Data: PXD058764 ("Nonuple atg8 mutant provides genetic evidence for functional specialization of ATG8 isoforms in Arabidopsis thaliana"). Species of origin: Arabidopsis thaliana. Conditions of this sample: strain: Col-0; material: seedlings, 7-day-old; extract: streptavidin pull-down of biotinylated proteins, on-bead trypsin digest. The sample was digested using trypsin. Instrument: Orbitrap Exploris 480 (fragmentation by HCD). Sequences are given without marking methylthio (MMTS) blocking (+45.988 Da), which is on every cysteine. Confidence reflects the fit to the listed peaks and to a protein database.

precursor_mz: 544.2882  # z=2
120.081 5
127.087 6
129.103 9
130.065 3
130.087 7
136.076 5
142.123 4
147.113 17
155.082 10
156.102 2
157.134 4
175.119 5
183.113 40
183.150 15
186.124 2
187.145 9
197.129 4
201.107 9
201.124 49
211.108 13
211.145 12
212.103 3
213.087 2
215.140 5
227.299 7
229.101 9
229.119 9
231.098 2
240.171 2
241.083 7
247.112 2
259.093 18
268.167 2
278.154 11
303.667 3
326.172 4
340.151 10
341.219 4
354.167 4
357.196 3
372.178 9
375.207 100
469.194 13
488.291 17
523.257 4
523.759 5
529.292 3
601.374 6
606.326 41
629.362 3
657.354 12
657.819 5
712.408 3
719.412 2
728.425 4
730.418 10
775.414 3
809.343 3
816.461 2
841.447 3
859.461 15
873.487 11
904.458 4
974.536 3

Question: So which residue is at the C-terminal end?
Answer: K, that is, lysine.

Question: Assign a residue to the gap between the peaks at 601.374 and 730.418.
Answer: The residue mass of glutamate (E) is 129.043, which matches the gap of 129.044.

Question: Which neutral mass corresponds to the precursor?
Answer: Evaluating 2 × (m/z − 1.00728) gives 1086.562 Da.

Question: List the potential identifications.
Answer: EVEEIIPMK (very high, 99%)

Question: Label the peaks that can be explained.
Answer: 147.113 y1, 278.154 y2, 375.207 y3, 488.291 y4, 601.374 y5, 730.418 y6, 859.461 y7, 229.119 b2, 129.103 y1-H2O, 130.087 y1-NH3, 712.408 y6-H2O, 357.196 y6-NH3^2, 841.447 y7-H2O, 211.108 b2-H2O, 340.151 b3-H2O, 469.194 b4-H2O, 201.124 a2, 183.150 internal IP-CO, 201.107 internal PM-CO, 211.145 internal IP, 229.101 internal PM, 231.098 internal EE-CO, 241.083 internal EE-H2O, 259.093 internal EE, 354.167 internal EEI-H2O, 372.178 internal EEI

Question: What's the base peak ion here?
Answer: The ion y3 gives the peak at m/z 375.207; it corresponds to the last 3 residues (PMK), charge 1+.

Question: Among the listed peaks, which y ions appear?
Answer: y1, y2, y3, y4, y5, y6 and y7.

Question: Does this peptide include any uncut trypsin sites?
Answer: Missed cleavages: none.

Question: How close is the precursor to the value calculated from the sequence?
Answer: With a calculated m/z of 544.2888, the error comes to -1.1 ppm.